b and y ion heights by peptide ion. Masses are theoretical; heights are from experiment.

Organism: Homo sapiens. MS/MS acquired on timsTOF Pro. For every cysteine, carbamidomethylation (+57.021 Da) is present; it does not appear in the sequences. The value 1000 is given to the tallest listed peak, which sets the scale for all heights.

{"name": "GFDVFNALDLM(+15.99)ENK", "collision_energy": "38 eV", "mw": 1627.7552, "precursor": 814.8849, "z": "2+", "peaks": [[320.124,539,"b3"],[419.193,500,"b4"],[537.234,727,"y4"],[566.261,1000,"b5"],[650.318,578,"y5"],[751.341,828,"b7"],[765.345,422,"y6"],[864.425,281,"b8"],[878.429,727,"y7"],[949.466,547,"y8"],[979.452,398,"b9"],[1063.509,297,"y9"],[1210.577,320,"y10"]]}

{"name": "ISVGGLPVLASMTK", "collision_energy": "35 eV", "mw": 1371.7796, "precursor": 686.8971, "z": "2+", "peaks": [[414.235,845,"b5"],[466.233,802,"y4"],[537.270,483,"y5"],[650.354,328,"y6"],[846.475,1000,"y8"],[959.559,785,"y9"],[1016.581,302,"y10"],[1073.602,785,"y11"],[1172.671,155,"y12"]]}

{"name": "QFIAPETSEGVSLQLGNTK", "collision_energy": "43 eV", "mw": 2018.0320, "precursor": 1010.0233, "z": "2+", "peaks": [[276.134,469,"b2"],[389.218,541,"b3"],[460.255,703,"b4"],[532.309,775,"y5"],[660.367,1000,"y6"],[860.484,685,"y8"],[1159.563,982,"b11"],[1232.648,892,"y12"],[1559.791,883,"y15"]]}

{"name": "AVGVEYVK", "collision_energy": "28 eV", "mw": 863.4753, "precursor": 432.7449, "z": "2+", "peaks": [[228.134,706,"b3"],[246.181,46,"y2"],[409.245,1000,"y3"],[538.287,490,"y4"],[637.356,443,"y5"],[694.377,387,"y6"],[793.445,98,"y7"]]}

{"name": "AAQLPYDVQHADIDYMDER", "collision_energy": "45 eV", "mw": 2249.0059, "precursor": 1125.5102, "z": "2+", "peaks": [[304.162,783,"y2"],[384.224,522,"b4"],[644.340,696,"b6"],[713.292,841,"y5"],[941.403,319,"y7"],[1056.430,1000,"y8"],[1127.467,275,"y9"],[1309.617,739,"b12"]]}